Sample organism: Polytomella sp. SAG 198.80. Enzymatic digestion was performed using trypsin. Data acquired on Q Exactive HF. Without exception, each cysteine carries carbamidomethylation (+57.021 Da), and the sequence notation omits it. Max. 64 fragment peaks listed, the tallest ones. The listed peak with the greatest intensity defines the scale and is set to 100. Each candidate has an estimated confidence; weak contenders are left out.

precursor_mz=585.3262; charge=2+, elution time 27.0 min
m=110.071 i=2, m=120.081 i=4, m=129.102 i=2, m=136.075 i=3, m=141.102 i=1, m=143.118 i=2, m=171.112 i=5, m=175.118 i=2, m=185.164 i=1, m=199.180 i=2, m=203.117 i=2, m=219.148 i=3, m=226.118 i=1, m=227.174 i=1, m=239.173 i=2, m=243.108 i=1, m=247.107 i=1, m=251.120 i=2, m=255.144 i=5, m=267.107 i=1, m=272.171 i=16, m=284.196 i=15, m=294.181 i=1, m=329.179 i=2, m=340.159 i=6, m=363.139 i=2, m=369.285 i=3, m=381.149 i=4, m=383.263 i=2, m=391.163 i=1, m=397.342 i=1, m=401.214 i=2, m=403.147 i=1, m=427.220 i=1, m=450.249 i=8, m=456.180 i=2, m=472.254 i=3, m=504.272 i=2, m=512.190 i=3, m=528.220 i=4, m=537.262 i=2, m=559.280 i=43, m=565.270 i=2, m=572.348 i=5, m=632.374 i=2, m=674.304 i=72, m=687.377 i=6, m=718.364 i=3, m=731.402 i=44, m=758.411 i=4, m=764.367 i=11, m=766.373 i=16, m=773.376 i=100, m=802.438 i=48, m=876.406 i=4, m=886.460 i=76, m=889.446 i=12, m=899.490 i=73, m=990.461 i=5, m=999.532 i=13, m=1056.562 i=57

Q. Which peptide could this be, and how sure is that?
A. IGLLVDSAEPR [0.99]

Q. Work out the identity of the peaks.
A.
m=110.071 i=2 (?), m=120.081 i=4 (?), m=129.102 i=2 (?), m=136.075 i=3 (?), m=141.102 i=1 (?), m=143.118 i=2 (a2), m=171.112 i=5 (b2), m=175.118 i=2 (y1), m=185.164 i=1 (?), m=199.180 i=2 (int LL-CO), m=203.117 i=2 (?), m=219.148 i=3 (?), m=226.118 i=1 (?), m=227.174 i=1 (int LL), m=239.173 i=2 (?), m=243.108 i=1 (?), m=247.107 i=1 (?), m=251.120 i=2 (?), m=255.144 i=5 (y2-NH3), m=267.107 i=1 (?), m=272.171 i=16 (y2), m=284.196 i=15 (b3), m=294.181 i=1 (?), m=329.179 i=2 (?), m=340.159 i=6 (?), m=363.139 i=2 (?), m=369.285 i=3 (?), m=381.149 i=4 (?), m=383.263 i=2 (int GLLV), m=391.163 i=1 (?), m=397.342 i=1 (?), m=401.214 i=2 (y3), m=403.147 i=1 (int DSAE), m=427.220 i=1 (?), m=450.249 i=8 (?), m=456.180 i=2 (?), m=472.254 i=3 (y4), m=504.272 i=2 (?), m=512.190 i=3 (?), m=528.220 i=4 (?), m=537.262 i=2 (?), m=559.280 i=43 (y5), m=565.270 i=2 (?), m=572.348 i=5 (?), m=632.374 i=2 (?), m=674.304 i=72 (y6), m=687.377 i=6 (?), m=718.364 i=3 (?), m=731.402 i=44 (?), m=758.411 i=4 (?), m=764.367 i=11 (?), m=766.373 i=16 (?), m=773.376 i=100 (y7), m=802.438 i=48 (?), m=876.406 i=4 (?), m=886.460 i=76 (y8), m=889.446 i=12 (?), m=899.490 i=73 (?), m=990.461 i=5 (?), m=999.532 i=13 (?), m=1056.562 i=57 (y10)

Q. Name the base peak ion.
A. Peak m/z 773.376 -> y7: the last 7 residues (VDSAEPR), charge 1+.